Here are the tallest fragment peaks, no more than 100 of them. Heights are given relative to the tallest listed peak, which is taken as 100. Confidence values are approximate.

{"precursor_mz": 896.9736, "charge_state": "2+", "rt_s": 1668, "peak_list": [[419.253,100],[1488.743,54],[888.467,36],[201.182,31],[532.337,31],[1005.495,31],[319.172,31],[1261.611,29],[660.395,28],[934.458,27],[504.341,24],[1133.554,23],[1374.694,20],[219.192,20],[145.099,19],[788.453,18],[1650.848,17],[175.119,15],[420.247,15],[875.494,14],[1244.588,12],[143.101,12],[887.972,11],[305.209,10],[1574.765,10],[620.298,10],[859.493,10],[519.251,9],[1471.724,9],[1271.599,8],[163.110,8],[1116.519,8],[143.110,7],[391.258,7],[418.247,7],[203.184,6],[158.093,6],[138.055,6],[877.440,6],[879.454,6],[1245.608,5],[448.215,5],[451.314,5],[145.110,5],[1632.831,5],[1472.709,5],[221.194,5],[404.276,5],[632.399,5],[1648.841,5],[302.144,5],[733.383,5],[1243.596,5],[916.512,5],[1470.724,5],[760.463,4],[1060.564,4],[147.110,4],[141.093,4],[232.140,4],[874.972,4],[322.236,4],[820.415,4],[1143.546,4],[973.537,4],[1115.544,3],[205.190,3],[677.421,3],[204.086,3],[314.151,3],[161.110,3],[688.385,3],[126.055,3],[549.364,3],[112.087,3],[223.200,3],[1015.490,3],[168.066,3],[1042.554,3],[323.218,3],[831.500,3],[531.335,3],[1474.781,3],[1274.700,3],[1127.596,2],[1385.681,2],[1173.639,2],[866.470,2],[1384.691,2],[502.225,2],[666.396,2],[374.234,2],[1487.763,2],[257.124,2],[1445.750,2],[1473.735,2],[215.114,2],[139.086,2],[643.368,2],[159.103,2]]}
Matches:
* [iTRAQ8plex]-NIQQAGGSLTAESGR - 99%
PTMs: an iTRAQ 8-plex tag on the N-terminus | Monoisotopic mass: 1791.9382 Da | Precursor error: -3.1 ppm | Cleavages seen: 14 of 14 | From protein: Putative cytochrome b-c1 complex subunit 2, mitochondrial (C7M84_005801, A0A3R7MMN9)
Fragment matches: 112.09 [imm(R-NH3)] | 158.09 [y(1)-NH3+] | 175.12 [y(1)+] | 215.11 [y(2)-NH3+] | 232.14 [y(2)+] | 257.12 [int. QQ] | 302.14 [y(3)-NH3+] | 319.17 [y(3)+] | 391.26 [a(1)+] | 419.25 [b(1)+] | 448.22 [y(4)+] | 502.23 [y(5)-NH3+] | 504.34 [a(2)+] | 519.25 [y(5)+] | 532.34 [b(2)+] | 620.30 [y(6)+] | 632.40 [a(3)+] | 643.37 [b(3)-NH3+] | 660.40 [b(3)+] | 733.38 [y(7)+] | 760.46 [a(4)+] | 788.45 [b(4)+] | 820.42 [y(8)+] | 831.50 [a(5)+] | 859.49 [b(5)+] | 877.44 [y(9)+] | 887.97 [prec-H2O++] | 888.47 [prec-NH3++] | 916.51 [b(6)+] | 934.46 [y(10)+] | 973.54 [b(7)+] | 1005.50 [y(11)+] | 1042.55 [b(8)-H2O+] | 1060.56 [b(8)+] | 1115.54 [y(12)-H2O+] | 1116.52 [y(12)-NH3+] | 1133.55 [y(12)+] | 1243.60 [y(13)-H2O+] | 1244.59 [y(13)-NH3+] | 1261.61 [y(13)+] | 1274.70 [b(10)+] | 1374.69 [y(14)+] | 1474.78 [b(12)+]

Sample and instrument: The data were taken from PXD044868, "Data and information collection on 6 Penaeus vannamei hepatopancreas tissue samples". The sample under study is from Penaeus vannamei. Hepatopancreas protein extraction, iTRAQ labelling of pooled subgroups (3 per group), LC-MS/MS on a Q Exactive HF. The sample: material: hepatopancreas; treatment: white spot syndrome virus infection; time: 12 h post infection. Digestion: trypsin. Data were collected on Q Exactive HF.